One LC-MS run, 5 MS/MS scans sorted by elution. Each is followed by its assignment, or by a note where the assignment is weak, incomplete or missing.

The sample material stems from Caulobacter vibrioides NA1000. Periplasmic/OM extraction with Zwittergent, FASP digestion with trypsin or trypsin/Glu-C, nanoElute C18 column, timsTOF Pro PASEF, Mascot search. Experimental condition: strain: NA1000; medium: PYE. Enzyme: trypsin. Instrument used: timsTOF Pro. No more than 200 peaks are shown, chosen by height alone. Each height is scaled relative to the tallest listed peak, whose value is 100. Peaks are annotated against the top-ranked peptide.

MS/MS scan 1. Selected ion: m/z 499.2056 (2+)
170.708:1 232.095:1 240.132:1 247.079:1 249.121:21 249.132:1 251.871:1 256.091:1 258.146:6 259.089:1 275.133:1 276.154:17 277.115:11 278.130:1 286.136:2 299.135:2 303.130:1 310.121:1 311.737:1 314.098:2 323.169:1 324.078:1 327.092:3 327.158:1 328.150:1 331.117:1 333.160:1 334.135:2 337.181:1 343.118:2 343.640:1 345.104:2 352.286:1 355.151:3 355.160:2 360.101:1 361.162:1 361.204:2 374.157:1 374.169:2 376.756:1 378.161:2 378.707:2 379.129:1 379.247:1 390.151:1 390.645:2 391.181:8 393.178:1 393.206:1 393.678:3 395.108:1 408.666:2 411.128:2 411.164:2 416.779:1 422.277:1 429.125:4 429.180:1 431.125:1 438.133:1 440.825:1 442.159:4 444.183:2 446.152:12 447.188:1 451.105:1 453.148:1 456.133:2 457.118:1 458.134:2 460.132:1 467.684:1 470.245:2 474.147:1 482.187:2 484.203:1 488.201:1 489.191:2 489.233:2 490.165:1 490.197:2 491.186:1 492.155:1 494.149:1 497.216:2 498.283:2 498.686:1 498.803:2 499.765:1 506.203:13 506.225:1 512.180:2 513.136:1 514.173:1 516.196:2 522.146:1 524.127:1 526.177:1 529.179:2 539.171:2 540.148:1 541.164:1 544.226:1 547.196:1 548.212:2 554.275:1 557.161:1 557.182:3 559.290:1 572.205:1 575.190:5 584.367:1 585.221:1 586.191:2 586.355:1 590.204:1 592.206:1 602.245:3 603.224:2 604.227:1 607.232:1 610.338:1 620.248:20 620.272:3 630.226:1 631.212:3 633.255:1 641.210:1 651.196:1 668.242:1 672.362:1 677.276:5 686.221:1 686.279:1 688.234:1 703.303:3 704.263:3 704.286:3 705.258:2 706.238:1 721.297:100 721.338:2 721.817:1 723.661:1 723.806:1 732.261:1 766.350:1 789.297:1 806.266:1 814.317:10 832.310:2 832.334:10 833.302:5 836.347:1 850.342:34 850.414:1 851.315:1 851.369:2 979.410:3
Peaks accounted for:
276.154: y_2+
391.181: y_3+
506.203: y_4+
620.248: y_5+
721.297: y_6+
850.342: y_7+
277.115: b_2+
378.161: b_3+
607.232: b_5+
851.315: b_7+
258.146: y_2-H2O+
374.157: y_3-NH3+
488.201: y_4-H2O+
489.191: y_4-NH3+
602.245: y_5-H2O+
603.224: y_5-NH3+
832.334: y_7-H2O+
590.204: b_5-NH3+
704.263: b_6-H2O+
833.302: b_7-H2O+
249.121: a_2+
490.197: precursor-H2O++
345.104: int NDD
360.101: int DDE
446.152: int TNDD
474.147: int NDDE
604.227: y_5-NH3+ M+1
Suggested sequence: FETNDDEK
Reliability: confident, 99%
Chemical formula: C41H60N10O19
Calculated mass: 996.4036 Da
Precursor error: -7.0 ppm
Explained intensity: 59%
Protein's organism: Caulobacter vibrioides
Termini: one end was not made by the enzyme
Stretches of unproven order: none

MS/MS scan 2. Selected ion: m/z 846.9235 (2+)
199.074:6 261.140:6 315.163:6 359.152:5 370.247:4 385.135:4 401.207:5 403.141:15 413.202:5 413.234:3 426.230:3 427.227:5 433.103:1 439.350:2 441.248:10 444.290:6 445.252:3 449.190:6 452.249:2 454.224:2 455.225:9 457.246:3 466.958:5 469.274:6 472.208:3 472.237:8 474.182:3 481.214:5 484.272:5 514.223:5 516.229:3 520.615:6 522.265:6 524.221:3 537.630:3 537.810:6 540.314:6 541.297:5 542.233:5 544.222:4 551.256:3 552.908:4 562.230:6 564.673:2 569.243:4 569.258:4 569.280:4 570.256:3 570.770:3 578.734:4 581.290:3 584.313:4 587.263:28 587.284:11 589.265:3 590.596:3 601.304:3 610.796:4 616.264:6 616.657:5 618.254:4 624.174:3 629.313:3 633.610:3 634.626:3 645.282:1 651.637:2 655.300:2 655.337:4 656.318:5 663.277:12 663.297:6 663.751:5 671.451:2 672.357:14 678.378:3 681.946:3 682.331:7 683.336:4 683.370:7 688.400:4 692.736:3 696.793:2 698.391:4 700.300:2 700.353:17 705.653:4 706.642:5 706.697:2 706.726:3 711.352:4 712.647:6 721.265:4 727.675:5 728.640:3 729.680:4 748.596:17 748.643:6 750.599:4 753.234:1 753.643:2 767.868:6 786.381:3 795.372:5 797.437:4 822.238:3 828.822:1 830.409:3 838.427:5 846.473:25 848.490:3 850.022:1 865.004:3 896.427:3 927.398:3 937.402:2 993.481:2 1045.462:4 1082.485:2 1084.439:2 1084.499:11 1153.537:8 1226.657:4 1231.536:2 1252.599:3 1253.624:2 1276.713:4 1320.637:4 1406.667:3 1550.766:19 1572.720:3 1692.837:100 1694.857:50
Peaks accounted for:
601.304: y_5+
795.372: y_7+
896.427: y_8+
1082.485: y_9+
1153.537: y_10+
1252.599: y_11+
1550.766: y_14+
441.248: b_5+
540.314: b_6+
797.437: b_8+
1320.637: b_13+
700.353: b_14-H2O++
838.427: precursor-NH3++
1692.837: precursor+
Suggested sequence: AAQGLVAWTHGNNPEK
Reliability: doubtful, 35%
Lower-ranked matches: other (leaning, 65%)

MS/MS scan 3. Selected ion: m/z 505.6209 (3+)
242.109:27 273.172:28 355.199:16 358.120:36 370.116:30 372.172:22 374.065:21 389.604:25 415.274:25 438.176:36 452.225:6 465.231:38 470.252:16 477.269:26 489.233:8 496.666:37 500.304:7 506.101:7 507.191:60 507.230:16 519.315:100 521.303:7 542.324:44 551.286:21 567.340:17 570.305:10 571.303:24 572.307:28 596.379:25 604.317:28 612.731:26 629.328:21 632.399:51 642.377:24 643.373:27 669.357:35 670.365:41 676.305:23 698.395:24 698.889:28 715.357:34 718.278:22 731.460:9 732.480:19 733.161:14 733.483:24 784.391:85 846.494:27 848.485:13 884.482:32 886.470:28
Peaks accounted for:
519.315: y_5+
632.399: y_6+
731.460: y_7+
846.494: y_8+
643.373: y_12++
570.305: b_5+
669.357: b_6+
784.391: b_7+
698.395: y_13-H2O++
698.889: y_13-NH3++
Suggested sequence: TQRPSVDVITGTIK
Reliability: fairly confident, 90%
Chemical formula: C65H115N19O22
Calculated mass: 1513.8464 Da
Precursor error: -3.6 ppm
Explained intensity: 28%
Protein's organism: Caulobacter vibrioides
Termini: one end was not made by the enzyme
Stretches of unproven order: T1-Q2, R3-S5, T10-K14

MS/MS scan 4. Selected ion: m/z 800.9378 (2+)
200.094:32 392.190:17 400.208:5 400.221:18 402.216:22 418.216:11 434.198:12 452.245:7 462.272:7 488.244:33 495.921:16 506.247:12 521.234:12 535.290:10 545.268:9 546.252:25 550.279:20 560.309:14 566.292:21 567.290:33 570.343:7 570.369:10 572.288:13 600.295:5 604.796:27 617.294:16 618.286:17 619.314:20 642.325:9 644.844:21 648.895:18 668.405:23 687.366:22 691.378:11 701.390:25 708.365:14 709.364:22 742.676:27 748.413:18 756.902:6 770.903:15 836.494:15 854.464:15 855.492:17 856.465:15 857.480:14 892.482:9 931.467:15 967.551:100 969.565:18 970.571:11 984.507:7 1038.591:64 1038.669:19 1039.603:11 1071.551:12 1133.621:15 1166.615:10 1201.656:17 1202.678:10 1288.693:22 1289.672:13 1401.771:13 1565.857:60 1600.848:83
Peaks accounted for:
668.405: y_6+
854.464: y_8+
967.551: y_9+
1038.591: y_10+
1201.656: y_11+
1288.693: y_12+
644.844: y_12++
1401.771: y_13+
701.390: y_13++
400.221: b_4+
756.902: y_14-NH3++
545.268: b_5-H2O+
546.252: b_5-NH3+
617.294: b_6-NH3+
1039.603: y_10+ M+1
Suggested sequence: AQLSYALADVTHLAK
Reliability: confident, 99%
Chemical formula: C72H117N19O22
Calculated mass: 1599.8621 Da
Precursor error: -0.6 ppm
Explained intensity: 30%
Protein's organism: Caulobacter vibrioides
Termini: one end was not made by the enzyme
Stretches of unproven order: A1-Q2, A8-D9, V10-K15

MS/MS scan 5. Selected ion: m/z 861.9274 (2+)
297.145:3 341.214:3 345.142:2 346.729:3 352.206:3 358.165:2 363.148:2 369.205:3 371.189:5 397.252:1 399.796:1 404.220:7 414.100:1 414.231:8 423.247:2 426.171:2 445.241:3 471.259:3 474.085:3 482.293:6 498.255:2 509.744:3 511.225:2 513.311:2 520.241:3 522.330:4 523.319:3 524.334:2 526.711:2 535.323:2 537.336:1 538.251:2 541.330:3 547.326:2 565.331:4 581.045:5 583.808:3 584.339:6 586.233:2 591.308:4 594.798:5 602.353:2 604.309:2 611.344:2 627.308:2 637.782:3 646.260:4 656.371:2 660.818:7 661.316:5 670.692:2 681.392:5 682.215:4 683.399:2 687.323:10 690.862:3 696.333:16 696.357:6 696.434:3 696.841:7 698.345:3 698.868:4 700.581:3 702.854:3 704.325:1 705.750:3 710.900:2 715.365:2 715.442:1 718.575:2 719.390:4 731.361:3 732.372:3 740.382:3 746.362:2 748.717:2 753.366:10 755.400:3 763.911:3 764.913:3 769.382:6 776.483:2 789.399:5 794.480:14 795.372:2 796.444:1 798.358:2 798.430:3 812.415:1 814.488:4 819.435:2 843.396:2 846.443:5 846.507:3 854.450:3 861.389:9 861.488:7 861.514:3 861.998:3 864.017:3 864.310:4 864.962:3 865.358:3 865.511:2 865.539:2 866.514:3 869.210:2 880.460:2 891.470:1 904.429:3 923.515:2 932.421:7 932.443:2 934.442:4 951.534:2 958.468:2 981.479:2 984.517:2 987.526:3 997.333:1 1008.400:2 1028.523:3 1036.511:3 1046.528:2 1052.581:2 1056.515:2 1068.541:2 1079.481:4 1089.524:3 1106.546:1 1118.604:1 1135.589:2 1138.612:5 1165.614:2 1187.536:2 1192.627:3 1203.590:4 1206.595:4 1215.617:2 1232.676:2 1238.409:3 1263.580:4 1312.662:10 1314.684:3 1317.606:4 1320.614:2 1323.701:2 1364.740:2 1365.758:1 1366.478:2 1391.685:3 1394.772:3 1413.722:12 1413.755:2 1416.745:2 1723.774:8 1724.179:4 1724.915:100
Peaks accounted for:
789.399: y_8+
904.429: y_9+
541.330: b_5+
656.371: b_6+
819.435: b_7+
934.442: b_8+
1106.546: b_10+
1320.614: b_12+
660.818: b_12++
1391.685: b_13+
696.333: b_13++
523.319: b_5-H2O+
509.744: b_9-NH3++
1089.524: b_10-NH3+
594.798: b_11-NH3++
687.323: b_13-H2O++
661.316: b_12++ M+1
696.841: b_13++ M+1
Suggested sequence: KIADLDYDTAVDALAE
Reliability: tentative, 45%
Lower-ranked matches: other (tentative, 55%)